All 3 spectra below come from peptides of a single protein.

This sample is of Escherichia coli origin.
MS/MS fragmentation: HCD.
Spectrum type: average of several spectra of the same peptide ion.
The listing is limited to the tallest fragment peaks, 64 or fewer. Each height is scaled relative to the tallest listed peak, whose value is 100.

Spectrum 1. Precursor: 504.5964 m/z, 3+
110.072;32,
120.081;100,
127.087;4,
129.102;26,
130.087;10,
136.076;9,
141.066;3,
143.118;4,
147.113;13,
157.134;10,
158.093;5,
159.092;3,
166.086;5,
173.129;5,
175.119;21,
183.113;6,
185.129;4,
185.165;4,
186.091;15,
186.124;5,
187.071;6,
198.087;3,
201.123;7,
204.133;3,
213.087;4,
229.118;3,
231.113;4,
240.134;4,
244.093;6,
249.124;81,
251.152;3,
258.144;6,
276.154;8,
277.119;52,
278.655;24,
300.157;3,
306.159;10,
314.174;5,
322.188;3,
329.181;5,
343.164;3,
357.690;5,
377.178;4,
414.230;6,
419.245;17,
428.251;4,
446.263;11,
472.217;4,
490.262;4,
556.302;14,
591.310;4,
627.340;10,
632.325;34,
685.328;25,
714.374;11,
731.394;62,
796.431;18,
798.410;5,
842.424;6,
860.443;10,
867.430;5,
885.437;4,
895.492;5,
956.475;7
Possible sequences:
1) NVRAEDLSAHLMR [99%]
Ions assigned: 110.072 -> imm. H, 685.328 -> b6, 278.655 -> y4²⁺, 175.119 -> y1, 419.245 -> y3, 556.302 -> y4, 714.374 -> y6, 627.340 -> y5, 306.159 -> y2, 956.475 -> b9, 414.230 -> y7²⁺, 314.174 -> y5²⁺, 158.093 -> y1-NH3, 186.124 -> a2, 798.410 -> b7, 357.690 -> y6²⁺, 867.430 -> b8-H2O, 885.437 -> b8, 472.217 -> int. RAED, 343.164 -> b6²⁺, 322.188 -> int. AHL

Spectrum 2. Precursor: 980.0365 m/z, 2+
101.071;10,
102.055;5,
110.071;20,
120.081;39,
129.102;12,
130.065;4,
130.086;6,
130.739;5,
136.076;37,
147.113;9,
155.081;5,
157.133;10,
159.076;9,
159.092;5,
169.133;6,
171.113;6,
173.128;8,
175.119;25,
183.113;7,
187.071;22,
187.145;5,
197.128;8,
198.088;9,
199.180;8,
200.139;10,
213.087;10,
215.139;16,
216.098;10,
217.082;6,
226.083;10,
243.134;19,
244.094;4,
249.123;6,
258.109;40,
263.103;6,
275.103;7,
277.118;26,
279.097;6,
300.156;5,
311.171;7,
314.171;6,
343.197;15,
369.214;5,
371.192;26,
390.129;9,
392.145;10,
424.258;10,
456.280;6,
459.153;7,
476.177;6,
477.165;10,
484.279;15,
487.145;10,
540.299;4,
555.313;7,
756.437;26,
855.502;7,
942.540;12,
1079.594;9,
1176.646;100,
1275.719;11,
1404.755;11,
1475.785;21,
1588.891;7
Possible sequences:
1) N[Deamidated]AALLAEVPHSVPAVTVNR [99%]
Ions assigned: 1176.646 -> y11, 258.109 -> b3, 756.437 -> y7, 371.192 -> b4, 175.119 -> y1, 187.071 -> b2, 1475.785 -> y14, 110.071 -> imm. H, 343.197 -> a4, 484.279 -> b5, 942.540 -> y9, 1275.719 -> y12, 1404.755 -> y13, 159.076 -> a2, 1079.594 -> y10, 197.128 -> int. VP, 555.313 -> b6, 1588.891 -> y15, 855.502 -> y8, 171.113 -> int. AV, 314.171 -> int. LAE, 456.280 -> a5, 169.133 -> int. VP-CO, 369.214 -> int. PAVT, 300.156 -> int. AEV, 102.055 -> imm. E, 540.299 -> y10²⁺

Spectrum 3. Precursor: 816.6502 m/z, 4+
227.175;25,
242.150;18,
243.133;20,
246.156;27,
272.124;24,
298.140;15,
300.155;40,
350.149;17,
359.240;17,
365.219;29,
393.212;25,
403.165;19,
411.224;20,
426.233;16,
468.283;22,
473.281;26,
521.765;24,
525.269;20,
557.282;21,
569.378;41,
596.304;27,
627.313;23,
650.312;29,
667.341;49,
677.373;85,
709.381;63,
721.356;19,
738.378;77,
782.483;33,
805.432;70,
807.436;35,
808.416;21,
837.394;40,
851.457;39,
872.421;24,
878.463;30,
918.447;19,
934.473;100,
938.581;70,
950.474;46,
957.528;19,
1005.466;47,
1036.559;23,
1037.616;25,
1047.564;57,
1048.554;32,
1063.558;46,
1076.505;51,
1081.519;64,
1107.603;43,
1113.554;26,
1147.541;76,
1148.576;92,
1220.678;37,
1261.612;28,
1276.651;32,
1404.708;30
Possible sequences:
1) NPALEAAALDDIYWGC[Carbamidomethyl]VQQTLEQGFNIAR [99%]
Ions assigned: 934.473 -> y8, 677.373 -> y6, 738.378 -> b8, 805.432 -> y7, 1081.519 -> b11, 1047.564 -> y9, 667.341 -> b7, 300.155 -> int. ALD, 851.457 -> b9, 1276.651 -> y11, 1048.554 -> y9+i, 1404.708 -> y12, 650.312 -> b7-NH3, 596.304 -> b6, 246.156 -> y2, 473.281 -> y4, 272.124 -> int. EAA, 411.224 -> int. PALE, 243.133 -> int. LE, 525.269 -> b5, 721.356 -> b8-NH3, 359.240 -> y3, 350.149 -> int. YW

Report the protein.
3-ketoacyl-CoA thiolase FadA (fadA, P21151).

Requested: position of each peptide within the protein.
NVRAEDLSAHLMR (24-36), NPALEAAALDDIYWGCVQQTLEQGFNIAR (42-70), NAALLAEVPHSVPAVTVNR (71-89).

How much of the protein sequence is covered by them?
61 out of 387 residues (16%).